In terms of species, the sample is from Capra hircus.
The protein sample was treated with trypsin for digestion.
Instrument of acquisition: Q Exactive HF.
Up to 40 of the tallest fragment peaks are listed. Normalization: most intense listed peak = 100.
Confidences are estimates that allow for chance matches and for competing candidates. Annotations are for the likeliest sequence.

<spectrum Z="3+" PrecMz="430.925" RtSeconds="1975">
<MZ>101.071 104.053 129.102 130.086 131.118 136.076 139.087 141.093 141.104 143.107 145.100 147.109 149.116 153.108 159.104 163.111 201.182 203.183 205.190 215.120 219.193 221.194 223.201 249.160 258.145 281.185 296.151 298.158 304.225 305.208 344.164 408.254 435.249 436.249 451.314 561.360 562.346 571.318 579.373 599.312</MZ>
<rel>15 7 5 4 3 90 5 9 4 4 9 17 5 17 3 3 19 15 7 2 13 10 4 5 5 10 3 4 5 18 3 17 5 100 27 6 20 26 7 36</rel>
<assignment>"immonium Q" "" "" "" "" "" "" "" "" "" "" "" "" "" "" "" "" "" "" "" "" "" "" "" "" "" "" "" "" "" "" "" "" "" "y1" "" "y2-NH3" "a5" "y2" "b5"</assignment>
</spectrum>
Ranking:
#1 [Acetyl]-ERASLIQK[iTRAQ8plex] (highly likely, 90%)
Molecular formula: C49[13C]7H99N16[15N]O17 | Theoretical neutral mass: 1289.7610 Da | Bonds covered: 3 of 7 | Order not fixed by the main ion series: E1-L5